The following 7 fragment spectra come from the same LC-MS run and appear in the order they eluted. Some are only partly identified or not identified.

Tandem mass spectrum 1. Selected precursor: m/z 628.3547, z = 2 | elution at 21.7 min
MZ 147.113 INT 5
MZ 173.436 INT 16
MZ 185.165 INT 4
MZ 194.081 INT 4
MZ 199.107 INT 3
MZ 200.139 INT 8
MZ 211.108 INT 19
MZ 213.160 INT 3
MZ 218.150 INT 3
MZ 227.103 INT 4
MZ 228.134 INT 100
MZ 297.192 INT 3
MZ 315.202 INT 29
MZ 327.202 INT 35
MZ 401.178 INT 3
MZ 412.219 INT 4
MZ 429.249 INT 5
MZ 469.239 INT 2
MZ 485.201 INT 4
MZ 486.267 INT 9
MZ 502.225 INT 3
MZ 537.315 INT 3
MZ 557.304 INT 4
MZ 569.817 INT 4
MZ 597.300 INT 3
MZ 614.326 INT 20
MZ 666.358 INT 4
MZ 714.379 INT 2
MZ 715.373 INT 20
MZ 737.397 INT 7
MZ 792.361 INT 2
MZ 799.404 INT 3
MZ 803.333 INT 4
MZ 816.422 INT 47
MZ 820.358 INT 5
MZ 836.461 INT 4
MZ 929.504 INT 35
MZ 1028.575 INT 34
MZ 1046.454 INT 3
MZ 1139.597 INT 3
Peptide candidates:
#1 VQVITTGAGNPAK (confident)
Molecular formula: C54H94N16O18; Bond coverage: 11 of 12; Protein: Probable nitronate monooxygenase (fabK, Q18B39); Precursor neutral mass: 1254.695 Da; Residues whose order the peaks leave open: V1-Q2
Peaks accounted for: b(2) (228.134), y(9) (816.422), b(3) (327.202), y(10) (929.504), y(11) (1028.575), y(3) (315.202), y(7) (614.326), y(8) (715.373), b(2)-NH3 (211.108), y(5) (486.267), a(2) (200.139), y(4) (429.249), y(1) (147.113), y(12)-H2O++ (569.817), VI-CO internal (185.165), y(6) (557.304), y(4)-NH3 (412.219), y(12)-NH3 (1139.597), y(7)-NH3 (597.300), y(3)-H2O (297.192), VI internal (213.160), y(2) (218.150), y(5)-NH3 (469.239)
Likely co-fragmented peptide: QADREGYPEVAEAYKR/3 at m/z 627.98, with y(4) (537.315), y(5) (666.358), y(6) (737.397), b(7) (820.358), y(7) (836.461), b(9) (1046.454)

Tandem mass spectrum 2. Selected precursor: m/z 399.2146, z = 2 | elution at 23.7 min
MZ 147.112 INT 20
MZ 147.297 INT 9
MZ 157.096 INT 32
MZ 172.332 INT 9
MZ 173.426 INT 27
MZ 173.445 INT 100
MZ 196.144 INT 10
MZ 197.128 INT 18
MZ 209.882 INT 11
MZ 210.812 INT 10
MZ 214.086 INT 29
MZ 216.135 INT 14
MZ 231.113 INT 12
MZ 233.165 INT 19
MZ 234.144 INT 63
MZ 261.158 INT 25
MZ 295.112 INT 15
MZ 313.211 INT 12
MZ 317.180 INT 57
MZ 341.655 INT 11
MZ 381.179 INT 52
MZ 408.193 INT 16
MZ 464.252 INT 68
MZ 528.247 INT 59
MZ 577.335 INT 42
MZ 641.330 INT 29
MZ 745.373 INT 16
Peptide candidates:
#1 GVIFM(ox)SK (confident)
Molecular formula: C36H60N8O10S; Bond coverage: 5 of 6; Protein: Lipoprotein (CD630_12320, Q18B93); Precursor neutral mass: 796.415 Da; Residues whose order the peaks leave open: G1-V2
Peaks accounted for: y(4)-CH4SO (464.252), y(2) (234.144), y(4) (528.247), y(3)-CH4SO (317.180), y(3) (381.179), y(5)-CH4SO (577.335), b(2) (157.096), y(5) (641.330), y(1) (147.112), IFM(ox) internal (408.193), y(2)-H2O (216.135)

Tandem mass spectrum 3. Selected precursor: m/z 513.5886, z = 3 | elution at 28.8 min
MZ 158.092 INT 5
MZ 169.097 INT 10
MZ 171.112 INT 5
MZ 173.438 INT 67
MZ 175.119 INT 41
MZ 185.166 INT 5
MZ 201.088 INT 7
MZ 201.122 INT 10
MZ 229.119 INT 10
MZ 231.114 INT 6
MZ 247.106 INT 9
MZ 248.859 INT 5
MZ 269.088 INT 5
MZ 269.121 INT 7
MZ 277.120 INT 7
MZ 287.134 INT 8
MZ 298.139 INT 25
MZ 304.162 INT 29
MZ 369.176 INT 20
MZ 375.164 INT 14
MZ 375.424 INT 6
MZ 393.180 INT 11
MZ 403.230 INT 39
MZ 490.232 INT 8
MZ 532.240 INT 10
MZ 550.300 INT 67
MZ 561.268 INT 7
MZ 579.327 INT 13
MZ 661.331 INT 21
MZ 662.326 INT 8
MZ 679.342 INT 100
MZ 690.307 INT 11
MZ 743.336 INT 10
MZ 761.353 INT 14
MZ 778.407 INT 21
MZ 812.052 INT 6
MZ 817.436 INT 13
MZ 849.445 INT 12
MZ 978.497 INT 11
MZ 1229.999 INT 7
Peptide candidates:
#1 YTQPAEAVEFVER (confident)
Molecular formula: C69H103N17O23; Bond coverage: 10 of 12; Protein: Fructose-1,6-bisphosphate aldolase (fba, Q188J1); Precursor neutral mass: 1537.744 Da; Residues whose order the peaks leave open: Y1-Q3
Peaks accounted for: y(5) (679.342), y(4) (550.300), y(1) (175.119), y(3) (403.230), y(2) (304.162), PAE internal (298.139), y(6) (778.407), y(5)-H2O (661.331), PAEA internal (369.176), b(3)-H2O (375.164), b(7) (761.353), y(7) (849.445), y(8) (978.497), b(6) (690.307), b(3) (393.180), VE internal (229.119), b(7)-H2O (743.336), PA internal (169.097), VE-CO internal (201.122), b(2)-H2O (247.106), y(5)-NH3 (662.326), y(2)-NH3 (287.134), b(4) (490.232), AE internal (201.088), EF internal (277.120), b(5) (561.268), AV internal (171.112), y(1)-NH3 (158.092)

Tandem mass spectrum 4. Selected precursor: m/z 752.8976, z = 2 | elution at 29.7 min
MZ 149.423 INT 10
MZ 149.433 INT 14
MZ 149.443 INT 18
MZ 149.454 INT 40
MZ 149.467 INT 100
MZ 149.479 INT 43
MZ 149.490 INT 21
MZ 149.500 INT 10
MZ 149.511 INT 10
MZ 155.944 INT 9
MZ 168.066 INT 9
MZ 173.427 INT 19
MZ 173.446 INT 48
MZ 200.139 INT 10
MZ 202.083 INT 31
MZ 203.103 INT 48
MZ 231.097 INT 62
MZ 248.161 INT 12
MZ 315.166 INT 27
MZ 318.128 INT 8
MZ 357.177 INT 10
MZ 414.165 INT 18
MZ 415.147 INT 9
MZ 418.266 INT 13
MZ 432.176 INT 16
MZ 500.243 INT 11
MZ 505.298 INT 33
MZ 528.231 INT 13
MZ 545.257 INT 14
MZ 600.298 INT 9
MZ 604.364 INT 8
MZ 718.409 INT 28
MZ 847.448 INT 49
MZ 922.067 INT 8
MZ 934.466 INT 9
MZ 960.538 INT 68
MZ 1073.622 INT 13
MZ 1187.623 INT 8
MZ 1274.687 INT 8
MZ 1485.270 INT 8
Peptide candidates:
#1 TESNIIENVSGLTK (confident)
Molecular formula: C63H109N17O25; Bond coverage: 10 of 13; Protein: Protein-arginine kinase (mcsB, Q18CB0); Precursor neutral mass: 1503.781 Da; Residues whose order the peaks leave open: T1-E2, G11-L12, T13-K14
Peaks accounted for: y(9) (960.538), b(2) (231.097), y(8) (847.448), a(2) (203.103), y(5) (505.298), SN internal (202.083), y(7) (718.409), SNI internal (315.166), b(4)-H2O (414.165), b(4) (432.176), b(5) (545.257), y(4) (418.266), b(5)-NH3 (528.231), y(10) (1073.622), y(2) (248.161), IEN internal (357.177), b(4)-NH3 (415.147), b(3) (318.128), y(6) (604.364), y(12) (1274.687)

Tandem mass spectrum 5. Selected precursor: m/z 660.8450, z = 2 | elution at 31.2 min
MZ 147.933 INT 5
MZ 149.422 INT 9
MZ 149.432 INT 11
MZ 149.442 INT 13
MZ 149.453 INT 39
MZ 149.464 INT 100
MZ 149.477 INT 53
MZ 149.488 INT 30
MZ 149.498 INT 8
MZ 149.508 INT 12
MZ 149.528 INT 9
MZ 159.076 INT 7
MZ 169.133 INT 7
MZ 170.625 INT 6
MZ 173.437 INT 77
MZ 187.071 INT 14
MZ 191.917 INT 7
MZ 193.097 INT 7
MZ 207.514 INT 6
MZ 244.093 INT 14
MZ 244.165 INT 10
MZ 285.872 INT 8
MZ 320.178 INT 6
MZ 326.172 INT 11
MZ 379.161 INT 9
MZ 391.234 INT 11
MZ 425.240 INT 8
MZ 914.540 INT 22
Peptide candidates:
#1 GEGYPVEVVFPK (probable)
Molecular formula: C63H93N13O18; Bond coverage: 5 of 11; Protein: ABC-type transport system, iron-family extracellular solute-binding protein (CD630_35250, Q181C3); Precursor neutral mass: 1319.675 Da; Residues whose order the peaks leave open: G1-E2, P5-V9, P11-K12
Peaks accounted for: y(8) (914.540), b(2) (187.071), b(3) (244.093), y(3) (391.234), y(2) (244.165), a(2) (159.076)

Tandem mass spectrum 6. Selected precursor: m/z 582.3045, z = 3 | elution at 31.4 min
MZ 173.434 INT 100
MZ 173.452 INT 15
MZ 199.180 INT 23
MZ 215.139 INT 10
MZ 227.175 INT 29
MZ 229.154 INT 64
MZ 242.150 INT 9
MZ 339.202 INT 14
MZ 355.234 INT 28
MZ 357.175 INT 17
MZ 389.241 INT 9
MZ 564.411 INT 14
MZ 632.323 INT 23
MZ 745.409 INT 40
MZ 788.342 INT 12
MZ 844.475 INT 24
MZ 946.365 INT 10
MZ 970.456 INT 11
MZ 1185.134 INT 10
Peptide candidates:
#1 ITQDDTNLVINELEK (probable)
Molecular formula: C74H125N19O29; Bond coverage: 6 of 14; Protein: Aldo/keto reductase putative ferredoxin (CD630_05610, Q189A3); Precursor neutral mass: 1743.892 Da; Residues whose order the peaks leave open: I1-T2, Q3-N7, N11-E12, L13-K15
Peaks accounted for: y(6) (745.409), y(7) (844.475), y(5) (632.323), INE internal (357.175), b(7) (788.342), b(2) (215.139), y(3) (389.241)

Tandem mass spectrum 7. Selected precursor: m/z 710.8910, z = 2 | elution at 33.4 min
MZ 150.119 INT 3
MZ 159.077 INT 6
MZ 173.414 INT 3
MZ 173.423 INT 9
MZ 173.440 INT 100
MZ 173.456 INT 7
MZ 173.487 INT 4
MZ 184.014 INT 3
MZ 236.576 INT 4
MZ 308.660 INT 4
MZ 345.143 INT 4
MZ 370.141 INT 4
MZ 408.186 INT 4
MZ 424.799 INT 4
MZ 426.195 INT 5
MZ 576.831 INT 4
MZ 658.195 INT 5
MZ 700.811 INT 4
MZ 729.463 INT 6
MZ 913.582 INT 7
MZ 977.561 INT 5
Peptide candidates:
#1 SAEGVALSVM(ox)SLIK (possible)
Precursor neutral mass: 1419.767 Da
Peaks accounted for: b(2) (159.077), y(9) (977.561), b(5)-H2O (426.195), b(4) (345.143)

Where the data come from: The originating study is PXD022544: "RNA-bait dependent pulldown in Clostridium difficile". The sample comes from Clostridioides difficile 630. Bait RNAs coupled to adaptor-biotin streptavidin Dynabeads M-270; lysate applied, washed, eluted with LDS sample buffer; LC-MS/MS on Orbitrap Fusion. Experimental condition: strain: 630; material: cell lysate; extract: RNA-bait pull-down eluate (streptavidin beads). Enzyme: trypsin. The spectra come from Orbitrap Fusion, and fragmentation was by HCD.